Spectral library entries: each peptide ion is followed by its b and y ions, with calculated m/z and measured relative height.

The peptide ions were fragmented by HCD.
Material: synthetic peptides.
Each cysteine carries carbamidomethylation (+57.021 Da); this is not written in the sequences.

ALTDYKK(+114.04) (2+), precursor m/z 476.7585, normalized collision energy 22
(185.13 35) "b2"
(261.16 3) "y1"
(286.18 6) "b3"
(384.70 21) "y5^2+"
(389.25 3) "y2"
(401.20 2) "b4"
(441.24 8) "y6^2+"
(552.31 13) "y3"
(564.27 2) "b5"
(667.34 20) "y4"
(768.39 100) "y5"
(881.47 2) "y6"

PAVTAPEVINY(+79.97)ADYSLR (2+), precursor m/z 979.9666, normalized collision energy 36
(169.10 100) "b2"
(175.12 13) "y1"
(268.17 41) "b3"
(288.20 4) "y2"
(369.21 18) "b4"
(375.24 9) "y3"
(440.25 10) "b5"
(538.30 51) "y4"
(653.33 6) "y5"
(666.35 1) "b7"
(724.36 7) "y6"
(760.35 5) "y12^2+"
(967.39 6) "y7"
(1081.44 26) "y8"
(1194.52 25) "y9"
(1293.59 13) "y10"
(1422.63 4) "y11"
(1519.68 64) "y12"
(1590.72 6) "y13"
(1691.77 7) "y14"

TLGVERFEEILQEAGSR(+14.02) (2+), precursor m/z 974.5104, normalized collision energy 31
(189.13 55) "y1"
(215.14 15) "b2"
(272.16 31) "b3"
(333.19 11) "y3"
(404.23 100) "y4"
(500.27 8) "b5"
(533.27 12) "y5"
(656.37 14) "b6"
(661.33 23) "y6"
(724.88 72) "y12^2+"
(774.41 51) "y7"
(867.44 25) "y15^2+"
(887.49 52) "y8"
(923.99 8) "y16^2+"
(932.48 38) "b8"
(1016.54 48) "y9"
(1061.53 61) "b9"
(1145.58 23) "y10"
(1174.61 26) "b10"
(1287.69 39) "b11"
(1292.65 43) "y11"
(1544.80 34) "b13"
(1672.85 11) "b15"
(1759.89 9) "b16"

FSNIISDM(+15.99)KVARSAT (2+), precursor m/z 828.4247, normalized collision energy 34
(120.07 2) "y1"
(235.11 15) "b2"
(349.15 100) "b3"
(434.24 72) "y4"
(440.24 3) "y8^2+"
(462.23 43) "b4"
(497.75 2) "y9^2+"
(505.27 30) "y5"
(541.27 8) "y10^2+"
(575.32 5) "b5"
(597.81 7) "y11^2+"
(604.34 22) "y6"
(654.35 4) "y12^2+"
(662.35 1) "b6"
(689.86 2) "b12^2+"
(711.37 6) "y13^2+"
(732.44 14) "y7"
(754.89 6) "y14^2+"
(768.90 2) "b14^2+"
(777.38 2) "b7"
(879.47 17) "y8"
(994.50 11) "y9"
(1081.53 56) "y10"
(1151.58 2) "b10"
(1194.61 35) "y11"
(1307.70 4) "y12"

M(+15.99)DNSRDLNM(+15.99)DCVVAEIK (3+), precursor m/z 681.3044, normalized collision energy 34
(147.11 81) "y1"
(260.20 100) "y2"
(263.07 35) "b2"
(368.14 8) "b6^2+"
(377.11 15) "b3"
(389.24 23) "y3"
(460.28 77) "y4"
(481.70 19) "b8^2+"
(555.22 12) "b9^2+"
(559.34 88) "y5"
(612.73 12) "b10^2+"
(620.25 4) "b5"
(658.41 46) "y6"
(692.75 8) "b11^2+"
(735.27 23) "b6"
(818.44 35) "y7"
(833.40 8) "y14^2+"
(848.36 27) "b7"
(890.42 8) "y15^2+"
(933.47 31) "y8"
(962.40 31) "b8"
(1080.51 4) "y9"

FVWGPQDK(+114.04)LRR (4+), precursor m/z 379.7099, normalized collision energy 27
(175.12 11) "y1"
(222.66 1) "y3^2+"
(247.14 14) "b2"
(342.86 19) "y7^3+"
(343.72 28) "y4^2+"
(361.87 3) "y8^3+"
(401.24 65) "y5^2+"
(423.90 3) "y9^3+"
(433.22 3) "b3"
(465.27 48) "y6^2+"
(490.24 42) "b4"
(513.79 48) "y7^2+"
(542.30 100) "y8^2+"
(587.30 2) "b5"
(635.34 18) "y9^2+"

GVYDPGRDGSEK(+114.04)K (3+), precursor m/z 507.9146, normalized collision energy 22
(157.10 15) "b2"
(320.16 3) "b3"
(435.19 4) "b4"
(544.28 55) "y9^2+"
(601.79 22) "y10^2+"
(683.32 100) "y11^2+"

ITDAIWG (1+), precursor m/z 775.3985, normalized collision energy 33
(215.14 11) "b2"
(262.12 11) "y2"
(330.17 44) "b3"
(375.20 2) "y3"
(401.20 100) "b4"
(514.29 12) "b5"
(700.37 5) "b6"

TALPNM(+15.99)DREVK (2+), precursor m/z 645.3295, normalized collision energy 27
(147.11 8) "y1"
(173.09 34) "b2"
(246.18 11) "y2"
(286.18 11) "b3"
(502.75 100) "y8^2+"
(522.74 1) "b9^2+"
(531.32 6) "y4"
(559.29 51) "y9^2+"
(594.81 6) "y10^2+"
(646.35 1) "y5"
(907.43 5) "y7"
(1004.48 64) "y8"
(1044.48 8) "b9"
(1117.57 5) "y9"
(1143.55 7) "b10"

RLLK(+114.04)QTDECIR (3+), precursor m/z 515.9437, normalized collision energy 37
(175.12 31) "y1"
(224.62 1) "y3^2+"
(270.19 24) "b2"
(288.20 13) "y2"
(313.21 9) "b4^2+"
(377.24 3) "b5^2+"
(383.28 94) "b3"
(427.76 2) "b6^2+"
(448.23 49) "y3"
(577.28 100) "y4"
(625.41 21) "b4"
(692.30 91) "y5"
(753.47 9) "b5"
(793.35 88) "y6"
(921.41 21) "y7"
(969.55 3) "b7"